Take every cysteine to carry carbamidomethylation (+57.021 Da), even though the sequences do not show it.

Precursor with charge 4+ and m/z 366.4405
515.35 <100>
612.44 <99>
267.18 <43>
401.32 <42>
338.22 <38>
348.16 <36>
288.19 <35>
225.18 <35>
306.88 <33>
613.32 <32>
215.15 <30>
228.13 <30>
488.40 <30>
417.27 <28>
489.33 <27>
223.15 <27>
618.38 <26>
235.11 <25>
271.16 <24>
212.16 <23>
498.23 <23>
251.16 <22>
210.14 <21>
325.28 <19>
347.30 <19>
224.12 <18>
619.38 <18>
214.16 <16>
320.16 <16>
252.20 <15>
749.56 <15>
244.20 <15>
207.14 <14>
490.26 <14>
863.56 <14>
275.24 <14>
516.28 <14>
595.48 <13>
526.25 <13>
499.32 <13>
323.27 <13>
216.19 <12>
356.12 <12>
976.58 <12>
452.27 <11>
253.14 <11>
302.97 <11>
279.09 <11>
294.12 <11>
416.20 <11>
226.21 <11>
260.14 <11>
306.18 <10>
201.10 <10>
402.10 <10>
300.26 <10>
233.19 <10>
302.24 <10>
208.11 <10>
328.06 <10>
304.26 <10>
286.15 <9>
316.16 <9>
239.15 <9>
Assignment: MMSHLNHPNIIR - 0.99
Bonds covered: 7 of 11; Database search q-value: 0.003; Protein's organism: Homo sapiens; Neutral mass: 1461.733 Da; Stretches of unproven order: M1-H4, I11-R12
Assignments: 244.20 b4++, 271.16 y2-NH3, 288.19 y2, 306.88 y5++, 401.32 y3, 515.35 y4, 516.28 y4 M+1, 612.44 y5, 613.32 y5 M+1, 749.56 y6, 863.56 y7, 976.58 y8

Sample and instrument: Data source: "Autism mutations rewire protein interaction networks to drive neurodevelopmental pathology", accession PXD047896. Species sampled: Homo sapiens. Sample conditions: method: Orbitrap Fusion Lumos, label-free. Proteins were proteolysed with trypsin. Fragmentation | HCD. Fragment m/z values are accurate only to about 0.5.